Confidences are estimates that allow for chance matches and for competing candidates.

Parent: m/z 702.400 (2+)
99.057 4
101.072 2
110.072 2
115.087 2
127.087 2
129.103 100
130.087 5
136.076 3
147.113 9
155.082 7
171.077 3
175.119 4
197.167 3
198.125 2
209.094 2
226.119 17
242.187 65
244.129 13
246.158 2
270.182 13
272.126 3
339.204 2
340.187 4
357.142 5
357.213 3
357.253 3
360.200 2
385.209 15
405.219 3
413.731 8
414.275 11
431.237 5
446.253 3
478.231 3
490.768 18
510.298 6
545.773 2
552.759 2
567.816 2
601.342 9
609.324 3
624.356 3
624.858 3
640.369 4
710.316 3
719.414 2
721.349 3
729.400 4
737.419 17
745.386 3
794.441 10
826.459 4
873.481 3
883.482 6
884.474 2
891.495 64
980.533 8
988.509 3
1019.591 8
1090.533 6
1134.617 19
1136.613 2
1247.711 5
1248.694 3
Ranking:
1. [Carbamidomethyl]-VLDKPGPPEGPLK: very likely
Mods: carbamidomethylation on the N-terminus; Formula: C64H106N16O19; Intensity explained: 71%; Precursor neutral mass: 1402.785 Da
Peak labels: a1 = 129.103; a2 = 242.187; y9 = 891.495; y11 = 1134.617; y7 = 737.419; b3 = 385.209; b2 = 270.182; internal DK = 244.129; y4 = 414.275; y8 = 794.441; y1 = 147.113; y10 = 1019.591; internal PG = 155.082; y10(2+) = 510.298; y1-NH3 = 130.087; y12 = 1247.711; y6 = 640.369; y9-H2O = 873.481; internal PGPPE = 478.231; y3 = 357.253; y9(2+) = 446.253; y12(2+) isotope = 624.858; y12(2+) = 624.356; a3 = 357.213; y11(2+) = 567.816; y7-H2O = 719.414; internal PG-CO = 127.087

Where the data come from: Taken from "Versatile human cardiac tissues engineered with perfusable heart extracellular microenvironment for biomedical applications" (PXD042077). Derived from Sus scrofa domesticus. The sample: material: decellularized heart extracellular matrix hydrogel. Proteins were proteolysed with trypsin. Acquisition details: instrument Q Exactive HF, fragmentation HCD.